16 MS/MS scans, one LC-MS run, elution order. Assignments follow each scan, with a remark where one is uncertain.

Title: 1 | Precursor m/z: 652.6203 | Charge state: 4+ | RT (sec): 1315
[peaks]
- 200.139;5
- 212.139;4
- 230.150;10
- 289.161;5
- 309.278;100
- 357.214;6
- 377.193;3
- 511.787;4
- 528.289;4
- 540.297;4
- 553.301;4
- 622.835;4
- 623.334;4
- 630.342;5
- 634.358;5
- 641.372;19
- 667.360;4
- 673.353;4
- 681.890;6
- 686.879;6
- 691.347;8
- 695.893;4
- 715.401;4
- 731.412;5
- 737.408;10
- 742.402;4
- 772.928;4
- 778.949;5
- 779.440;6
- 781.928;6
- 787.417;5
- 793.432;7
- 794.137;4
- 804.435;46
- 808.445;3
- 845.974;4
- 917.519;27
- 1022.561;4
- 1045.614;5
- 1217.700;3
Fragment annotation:
357.214	y3 +PQL
641.372	y6 +GRA
804.435	y7 +Y
917.519	y8 +L
1045.614	y9 +K
1217.700	y11 +TA
230.150	b2 +TK
1022.561	b8
511.787	b8²⁺
540.297	b9²⁺ +G
695.893	b12²⁺ +PTI
781.928	b14²⁺ +TA
845.974	b15²⁺ +K
787.417	y7-NH3
212.139	b2-H2O
731.412	b6-NH3
630.342	b11-H2O²⁺
686.879	b12-H2O²⁺
737.408	b13-H2O²⁺
772.928	b14-H2O²⁺
200.139	int(AK)
377.193	int(YGR)
Call: TKKFSRHHGPTITAKLYGRAPQL
Confidence in the match: strong, 90%
Alternative assignments: -

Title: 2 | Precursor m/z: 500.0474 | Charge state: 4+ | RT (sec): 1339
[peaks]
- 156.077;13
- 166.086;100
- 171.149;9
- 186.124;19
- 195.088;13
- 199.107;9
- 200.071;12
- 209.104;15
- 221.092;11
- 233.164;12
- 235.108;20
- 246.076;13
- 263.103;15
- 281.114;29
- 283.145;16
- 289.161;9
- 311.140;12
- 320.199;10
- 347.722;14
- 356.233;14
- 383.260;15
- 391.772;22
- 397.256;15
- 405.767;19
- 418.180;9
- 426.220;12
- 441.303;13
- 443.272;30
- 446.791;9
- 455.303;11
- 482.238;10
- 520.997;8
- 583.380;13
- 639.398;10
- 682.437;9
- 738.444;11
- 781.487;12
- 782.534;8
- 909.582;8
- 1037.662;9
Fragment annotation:
166.086	y1 +F
281.114	y2 +D
356.233	b6²⁺
405.767	b7²⁺ +V
909.582	b8 +V
455.303	b8²⁺
1037.662	b10 +AG
583.380	b11²⁺ +K
263.103	y2-H2O
347.722	b6-NH3²⁺
397.256	b7-NH3²⁺
446.791	b8-NH3²⁺
186.124	int(GK)
283.145	int(YF-CO)
311.140	int(YF)
Call: KKARVQVVAGKKYFIDF
Confidence in the match: strong, 90%
Alternative assignments: -

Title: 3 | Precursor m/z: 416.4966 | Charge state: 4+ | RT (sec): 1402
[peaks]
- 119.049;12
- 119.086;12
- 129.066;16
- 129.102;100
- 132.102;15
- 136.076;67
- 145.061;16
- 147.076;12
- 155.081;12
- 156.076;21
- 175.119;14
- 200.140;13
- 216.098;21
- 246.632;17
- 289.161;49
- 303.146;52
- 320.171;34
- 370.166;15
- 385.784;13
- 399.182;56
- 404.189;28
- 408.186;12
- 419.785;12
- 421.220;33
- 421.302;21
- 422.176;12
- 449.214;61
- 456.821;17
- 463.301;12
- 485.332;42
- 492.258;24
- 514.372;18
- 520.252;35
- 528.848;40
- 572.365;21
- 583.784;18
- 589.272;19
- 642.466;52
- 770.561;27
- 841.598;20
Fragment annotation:
132.102	y1 +L
514.372	y4 +RLL
642.466	y5 +K
770.561	y6 +K
385.784	y6²⁺
841.598	y7 +A
421.302	y7²⁺
456.821	y8²⁺ +A
485.332	y9²⁺ +G
528.848	y10²⁺ +S
572.365	y11²⁺ +S
320.171	b2 +YR
449.214	b3 +E
520.252	b4 +A
303.146	b2-NH3
589.272	b5-H2O
421.220	a3
492.258	a4
129.066	int(GA)
145.061	int(SG)
200.140	int(AK)
216.098	int(SGA)
136.076	immonium Y
Call: YREASSGAAKKRLLL
Confidence in the match: very strong, 99%
Alternative assignments: -

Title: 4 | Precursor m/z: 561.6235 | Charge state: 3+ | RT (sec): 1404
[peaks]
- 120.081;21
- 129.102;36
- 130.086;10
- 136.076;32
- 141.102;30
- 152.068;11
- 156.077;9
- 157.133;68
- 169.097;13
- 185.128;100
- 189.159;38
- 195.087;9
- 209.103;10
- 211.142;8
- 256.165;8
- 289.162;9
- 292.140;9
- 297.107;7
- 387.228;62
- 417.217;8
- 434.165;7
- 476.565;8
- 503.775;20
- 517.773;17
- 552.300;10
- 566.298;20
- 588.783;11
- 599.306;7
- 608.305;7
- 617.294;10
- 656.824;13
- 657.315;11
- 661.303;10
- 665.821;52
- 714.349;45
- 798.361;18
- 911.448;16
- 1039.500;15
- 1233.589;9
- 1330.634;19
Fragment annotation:
297.107	y2 +YD
434.165	y3 +H
661.303	y5 +RA
798.361	y6 +H
911.448	y7 +L
1039.500	y8 +Q
588.783	y9²⁺ +H
1233.589	y10 +G
617.294	y10²⁺
1330.634	y11 +P
665.821	y11²⁺
714.349	y12²⁺ +P
476.565	y12³⁺
185.128	b2 +LA
256.165	b3 +A
157.133	a2
141.102	int(AP-CO)
169.097	int(AP)
195.087	int(GH)
209.103	int(AH)
292.140	int(PGH)
136.076	immonium Y
Call: LAAPPGHQLHRAHYD
Confidence in the match: very strong, 99%
Alternative assignments: -

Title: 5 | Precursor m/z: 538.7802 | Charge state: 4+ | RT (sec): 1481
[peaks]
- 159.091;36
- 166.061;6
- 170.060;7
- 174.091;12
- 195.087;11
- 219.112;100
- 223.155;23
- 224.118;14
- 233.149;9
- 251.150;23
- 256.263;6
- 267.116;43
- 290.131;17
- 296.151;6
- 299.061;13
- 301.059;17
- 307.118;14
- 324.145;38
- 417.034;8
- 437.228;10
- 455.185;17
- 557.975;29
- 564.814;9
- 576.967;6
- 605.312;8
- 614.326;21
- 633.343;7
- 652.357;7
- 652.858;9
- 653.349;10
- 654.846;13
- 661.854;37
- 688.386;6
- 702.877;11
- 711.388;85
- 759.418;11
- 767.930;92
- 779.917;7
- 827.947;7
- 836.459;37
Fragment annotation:
233.149	y2 +TL
564.814	y9²⁺
633.343	y10²⁺ +H
661.854	y11²⁺ +G
711.388	y12²⁺ +V
767.930	y13²⁺ +L
836.459	y14²⁺ +H
557.975	y14³⁺
702.877	y12-NH3²⁺
759.418	y13-NH3²⁺
827.947	y14-NH3²⁺
267.116	a2
195.087	int(GH)
223.155	int(HL-CO)
251.150	int(HL)
296.151	int(WH-CO)
324.145	int(WH)
437.228	int(WHL)
455.185	int(MWH)
159.091	immonium W
Call: YMWHLVGHQRNNRQVTL
Confidence in the match: strong, 90%
Alternative assignments: -

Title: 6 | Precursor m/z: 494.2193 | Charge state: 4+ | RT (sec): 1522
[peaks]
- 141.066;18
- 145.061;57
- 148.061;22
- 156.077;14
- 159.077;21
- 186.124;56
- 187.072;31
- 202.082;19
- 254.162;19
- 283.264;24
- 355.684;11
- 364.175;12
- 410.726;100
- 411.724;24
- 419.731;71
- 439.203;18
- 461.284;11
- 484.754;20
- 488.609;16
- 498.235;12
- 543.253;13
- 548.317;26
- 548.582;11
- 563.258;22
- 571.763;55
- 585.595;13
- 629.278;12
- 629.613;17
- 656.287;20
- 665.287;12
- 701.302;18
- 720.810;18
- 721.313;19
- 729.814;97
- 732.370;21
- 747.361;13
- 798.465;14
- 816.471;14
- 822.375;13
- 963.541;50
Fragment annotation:
148.061	y1 +E
747.361	y6
543.253	y10²⁺
571.763	y11²⁺ +G
629.278	y12²⁺ +D
701.302	y14²⁺ +GS
729.814	y15²⁺ +G
822.375	y17²⁺ +GK
548.582	y17³⁺
629.613	y20³⁺ +GGE
145.061	b2 +SG
202.082	b3 +G
720.810	y15-H2O²⁺
498.235	b6-H2O
721.313	y15-H2O²⁺+i
Call: SGGEGKGGSDGGGSHRKEGEE
Confidence in the match: very strong, 99%
Alternative assignments: -

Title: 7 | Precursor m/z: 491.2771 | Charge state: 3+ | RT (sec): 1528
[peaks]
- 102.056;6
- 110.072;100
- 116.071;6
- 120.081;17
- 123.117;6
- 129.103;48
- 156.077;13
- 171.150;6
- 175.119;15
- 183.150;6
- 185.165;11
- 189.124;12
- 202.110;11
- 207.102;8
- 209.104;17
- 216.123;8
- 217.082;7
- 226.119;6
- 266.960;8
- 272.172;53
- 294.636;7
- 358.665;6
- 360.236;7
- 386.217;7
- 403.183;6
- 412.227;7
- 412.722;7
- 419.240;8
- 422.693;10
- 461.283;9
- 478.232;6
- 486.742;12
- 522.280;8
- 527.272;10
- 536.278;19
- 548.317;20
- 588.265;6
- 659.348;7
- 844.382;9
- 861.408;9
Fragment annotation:
189.124	y2 +VA
209.104	b2 +HA
403.183	b4 +GH
588.265	b6 +GQ
294.636	b6²⁺
358.665	b7²⁺ +Q
844.382	b8 +Q
422.693	b8²⁺
486.742	b9²⁺ +K
536.278	b10²⁺ +V
478.232	b9-NH3²⁺
527.272	b10-H2O²⁺
110.072	immonium H
Call: HAGHGQQQKVIVVA
Confidence in the match: very strong, 99%
Alternative assignments: -

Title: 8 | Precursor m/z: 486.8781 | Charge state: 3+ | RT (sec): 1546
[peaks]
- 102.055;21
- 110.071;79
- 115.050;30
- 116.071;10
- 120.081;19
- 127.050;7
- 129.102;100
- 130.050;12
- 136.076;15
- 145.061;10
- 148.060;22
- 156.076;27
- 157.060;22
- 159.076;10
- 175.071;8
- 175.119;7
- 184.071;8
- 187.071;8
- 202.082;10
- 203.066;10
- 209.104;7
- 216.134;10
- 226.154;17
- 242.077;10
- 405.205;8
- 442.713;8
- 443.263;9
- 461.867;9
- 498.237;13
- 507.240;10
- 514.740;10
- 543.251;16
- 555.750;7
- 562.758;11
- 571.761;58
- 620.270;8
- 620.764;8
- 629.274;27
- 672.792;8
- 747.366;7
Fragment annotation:
148.060	y1 +E
747.366	y6
442.713	y7²⁺ +H
514.740	y9²⁺ +GS
543.251	y10²⁺ +G
571.761	y11²⁺ +G
629.274	y12²⁺ +D
672.792	y13²⁺ +S
115.050	b2 +GG
202.082	b3 +S
130.050	y1-H2O
562.758	y11-H2O²⁺
620.270	y12-H2O²⁺
620.764	y12-NH3²⁺
184.071	b3-H2O
127.050	int(GS-H2O)
145.061	int(GS)
159.076	int(EG-CO)
175.071	int(SD-CO)
187.071	int(EG)
203.066	int(SD)
102.055	immonium E
110.071	immonium H
Call: GGSDGGGSHRKEGEE
Confidence in the match: very strong, 99%
Alternative assignments: -

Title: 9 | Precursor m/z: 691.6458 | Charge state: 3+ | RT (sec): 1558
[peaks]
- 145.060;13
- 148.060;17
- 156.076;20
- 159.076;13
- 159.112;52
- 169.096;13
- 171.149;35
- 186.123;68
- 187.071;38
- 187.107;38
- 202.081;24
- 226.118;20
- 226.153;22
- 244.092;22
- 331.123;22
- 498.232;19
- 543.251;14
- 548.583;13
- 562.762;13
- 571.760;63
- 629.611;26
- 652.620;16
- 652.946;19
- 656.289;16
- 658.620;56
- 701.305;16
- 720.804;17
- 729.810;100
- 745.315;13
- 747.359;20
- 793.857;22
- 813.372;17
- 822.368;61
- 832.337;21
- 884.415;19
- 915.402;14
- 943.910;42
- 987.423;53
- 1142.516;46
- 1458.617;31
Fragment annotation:
148.060	y1 +E
747.359	y6
884.415	y7 +H
543.251	y10²⁺ +GGS
1142.516	y11 +G
571.760	y11²⁺
701.305	y14²⁺ +GSD
1458.617	y15 +G
729.810	y15²⁺
793.857	y16²⁺ +K
822.368	y17²⁺ +G
915.402	y19²⁺ +GE
943.910	y20²⁺ +G
629.611	y20³⁺
987.423	y21²⁺ +S
658.620	y21³⁺
187.107	b2 +VS
562.762	y11-H2O²⁺
720.804	y15-H2O²⁺
813.372	y17-H2O²⁺
169.096	b2-H2O
226.118	b3-H2O
159.112	a2
145.060	int(SG)
159.076	int(GE-CO)
186.123	int(GK)
187.071	int(GE)
202.081	int(SGG)
244.092	int(GGE)
331.123	int(SGGE)
Call: VSGGEGKGGSDGGGSHRKEGEE
Confidence in the match: very strong, 99%
Alternative assignments: -

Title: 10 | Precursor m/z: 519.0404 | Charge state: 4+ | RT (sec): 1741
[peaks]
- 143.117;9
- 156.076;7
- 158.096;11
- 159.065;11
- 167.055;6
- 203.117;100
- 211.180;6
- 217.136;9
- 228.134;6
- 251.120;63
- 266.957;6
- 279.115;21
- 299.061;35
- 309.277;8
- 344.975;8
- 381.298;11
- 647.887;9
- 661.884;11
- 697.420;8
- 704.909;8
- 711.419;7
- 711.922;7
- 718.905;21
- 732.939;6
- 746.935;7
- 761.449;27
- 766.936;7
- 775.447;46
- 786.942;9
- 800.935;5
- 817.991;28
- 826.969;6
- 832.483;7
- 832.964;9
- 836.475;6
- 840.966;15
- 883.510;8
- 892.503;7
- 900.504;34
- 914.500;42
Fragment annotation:
279.115	b2 +FM
800.935	b13²⁺
914.500	b16²⁺ +VAG
228.134	y2-H2O
661.884	y12-NH3²⁺
711.419	y13-NH3²⁺
775.447	y14-H2O²⁺
832.483	y15-H2O²⁺
832.964	y15-NH3²⁺
251.120	a2
711.922	y13-NH3²⁺+i
Call: FMLNEVKRAQRQVVAGLN
Confidence in the match: weak, 60%
Alternative assignments: -

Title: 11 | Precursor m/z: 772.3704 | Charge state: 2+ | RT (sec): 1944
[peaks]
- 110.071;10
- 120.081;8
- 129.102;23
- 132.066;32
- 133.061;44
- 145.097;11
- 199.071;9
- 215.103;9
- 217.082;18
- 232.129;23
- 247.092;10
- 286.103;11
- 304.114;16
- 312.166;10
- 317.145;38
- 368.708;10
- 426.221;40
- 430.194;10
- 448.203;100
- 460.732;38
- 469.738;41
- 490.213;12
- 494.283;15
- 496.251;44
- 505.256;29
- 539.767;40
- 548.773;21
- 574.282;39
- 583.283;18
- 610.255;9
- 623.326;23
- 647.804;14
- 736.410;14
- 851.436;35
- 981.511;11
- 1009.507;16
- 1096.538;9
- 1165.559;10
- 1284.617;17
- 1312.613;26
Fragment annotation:
133.061	y1 +N
232.129	y2 +V
448.203	y4 +SE
494.283	b4
623.326	b5 +E
736.410	b6 +L
851.436	b7 +D
426.221	b7²⁺
469.738	b8²⁺ +S
1009.507	b9 +A
505.256	b9²⁺
1096.538	b10 +S
548.773	b10²⁺
1312.613	b12 +SE
215.103	y2-NH3
430.194	y4-H2O
460.732	b8-H2O²⁺
496.251	b9-H2O²⁺
539.767	b10-H2O²⁺
1165.559	b11-H2O
583.283	b11-H2O²⁺
647.804	b12-H2O²⁺
981.511	a9
1284.617	a12
199.071	int(SE-H2O)
217.082	int(SE)
286.103	int(SSE-H2O)
304.114	int(SSE)
110.071	immonium H
Call: RISHELDSASSEVN
Confidence in the match: very strong, 99%
Alternative assignments: -

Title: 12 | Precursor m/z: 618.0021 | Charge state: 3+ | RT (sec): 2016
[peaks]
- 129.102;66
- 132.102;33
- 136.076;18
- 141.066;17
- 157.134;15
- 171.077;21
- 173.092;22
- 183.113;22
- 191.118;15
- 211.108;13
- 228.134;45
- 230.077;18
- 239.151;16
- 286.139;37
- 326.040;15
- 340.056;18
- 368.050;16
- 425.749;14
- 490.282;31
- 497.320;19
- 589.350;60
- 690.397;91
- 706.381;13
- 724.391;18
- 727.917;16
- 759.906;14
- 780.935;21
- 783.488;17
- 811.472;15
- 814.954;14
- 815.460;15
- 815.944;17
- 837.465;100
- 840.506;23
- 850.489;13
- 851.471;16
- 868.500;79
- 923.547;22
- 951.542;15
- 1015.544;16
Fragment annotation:
132.102	y1 +L
490.282	y4 +RMA
589.350	y5 +V
690.397	y6 +T
837.465	y7 +F
228.134	b2 +LN
497.320	b4 +IR
811.472	b8
868.500	b9 +G
1015.544	b10 +M(+15.99)
211.108	b2-NH3
850.489	b9-H2O
851.471	b9-NH3
425.749	b9-H2O²⁺
951.542	b10-CH4SO
783.488	a8
840.506	a9
Call: LNIRVGGTGM(+15.99)FTVRMAL
Confidence in the match: very strong, 99%
Alternative assignments: -

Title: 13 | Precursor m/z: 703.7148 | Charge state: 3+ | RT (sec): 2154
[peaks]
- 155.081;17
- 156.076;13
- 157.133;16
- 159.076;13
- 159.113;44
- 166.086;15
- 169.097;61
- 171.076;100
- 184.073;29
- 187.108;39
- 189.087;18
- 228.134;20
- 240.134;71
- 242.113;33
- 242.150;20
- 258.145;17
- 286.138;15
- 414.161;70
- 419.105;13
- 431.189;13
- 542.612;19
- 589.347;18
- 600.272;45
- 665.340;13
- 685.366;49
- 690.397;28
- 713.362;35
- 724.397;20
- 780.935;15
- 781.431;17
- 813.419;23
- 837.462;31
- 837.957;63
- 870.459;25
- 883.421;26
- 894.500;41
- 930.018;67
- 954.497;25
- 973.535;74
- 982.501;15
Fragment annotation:
589.347	y5
690.397	y6 +T
837.462	y7 +F
187.108	b2 +VS
258.145	b3 +A
169.097	b2-H2O
240.134	b3-H2O
159.113	a2
Call: VSALNIRVGGTGM(+15.99)FTVRMAL
Confidence in the match: strong, 90%
Alternative assignments: -

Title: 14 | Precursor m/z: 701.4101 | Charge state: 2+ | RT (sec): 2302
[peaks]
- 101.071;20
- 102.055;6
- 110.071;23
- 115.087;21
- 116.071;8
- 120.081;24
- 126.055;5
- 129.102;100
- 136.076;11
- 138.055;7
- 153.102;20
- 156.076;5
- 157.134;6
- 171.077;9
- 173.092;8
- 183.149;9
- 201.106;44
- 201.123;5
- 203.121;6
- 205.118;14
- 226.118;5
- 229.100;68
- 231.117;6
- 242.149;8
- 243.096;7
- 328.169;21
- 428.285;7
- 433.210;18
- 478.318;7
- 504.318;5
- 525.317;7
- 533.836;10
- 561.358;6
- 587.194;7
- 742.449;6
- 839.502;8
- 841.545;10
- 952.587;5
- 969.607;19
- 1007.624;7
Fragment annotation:
205.118	y2 +VS
433.210	y4 +PM
428.285	b4
841.545	b8
969.607	b9 +Q
533.836	b10²⁺ +P
952.587	b9-NH3
525.317	b10-NH3²⁺
101.071	immonium Q
Call: KVSLKTALQPMVS
Confidence in the match: strong, 90%
Alternative assignments: -

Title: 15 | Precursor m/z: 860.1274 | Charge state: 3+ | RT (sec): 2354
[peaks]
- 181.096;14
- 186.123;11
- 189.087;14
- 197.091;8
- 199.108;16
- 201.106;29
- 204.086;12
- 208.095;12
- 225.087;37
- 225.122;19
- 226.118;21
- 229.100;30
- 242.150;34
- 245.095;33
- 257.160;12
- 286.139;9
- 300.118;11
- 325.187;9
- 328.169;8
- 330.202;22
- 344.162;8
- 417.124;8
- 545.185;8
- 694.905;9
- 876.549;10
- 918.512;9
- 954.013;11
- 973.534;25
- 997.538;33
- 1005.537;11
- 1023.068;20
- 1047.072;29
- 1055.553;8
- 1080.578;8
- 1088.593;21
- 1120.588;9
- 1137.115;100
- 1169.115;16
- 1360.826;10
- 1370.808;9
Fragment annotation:
954.013	y18²⁺
997.538	y19²⁺ +S
1047.072	y20²⁺ +V
1120.588	y21²⁺ +M(+15.99)
1169.115	y22²⁺ +P
242.150	b2 +LQ
1088.593	y21-CH4SO²⁺
1137.115	y22-CH4SO²⁺
225.122	b2-NH3
344.162	int(PM(+15.99)V)
Call: LQPM(+15.99)VSALNIRVGGTGMFTVRMAL
Confidence in the match: strong, 90%
Alternative assignments: -

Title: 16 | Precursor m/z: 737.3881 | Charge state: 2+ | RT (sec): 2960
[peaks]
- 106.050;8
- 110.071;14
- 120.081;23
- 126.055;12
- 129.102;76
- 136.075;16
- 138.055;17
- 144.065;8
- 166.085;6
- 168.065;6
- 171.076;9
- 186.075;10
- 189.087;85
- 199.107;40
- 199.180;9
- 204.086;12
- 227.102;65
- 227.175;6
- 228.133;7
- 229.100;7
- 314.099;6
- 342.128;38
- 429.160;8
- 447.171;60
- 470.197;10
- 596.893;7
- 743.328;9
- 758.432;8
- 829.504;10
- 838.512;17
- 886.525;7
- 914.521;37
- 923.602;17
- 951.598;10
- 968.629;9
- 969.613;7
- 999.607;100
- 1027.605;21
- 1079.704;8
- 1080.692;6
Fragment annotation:
106.050	y1 +S
447.171	y4 +PED
758.432	b7
914.521	b9 +VG
1027.605	b10 +I
429.160	y4-H2O
886.525	a9
999.607	a10
120.081	immonium F
Call: FRVVAQGVGIPEDS
Confidence in the match: strong, 90%
Alternative assignments: -

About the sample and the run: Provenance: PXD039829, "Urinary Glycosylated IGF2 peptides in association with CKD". The sample material stems from Homo sapiens. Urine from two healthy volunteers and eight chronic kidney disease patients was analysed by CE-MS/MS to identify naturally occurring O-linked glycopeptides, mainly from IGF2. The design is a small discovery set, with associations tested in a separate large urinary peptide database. Conditions of this sample: material: urine; method: CE-MS/MS, Orbitrap Velos, positive mode, HCD. Take into account that no protease digestion was applied to these peptides.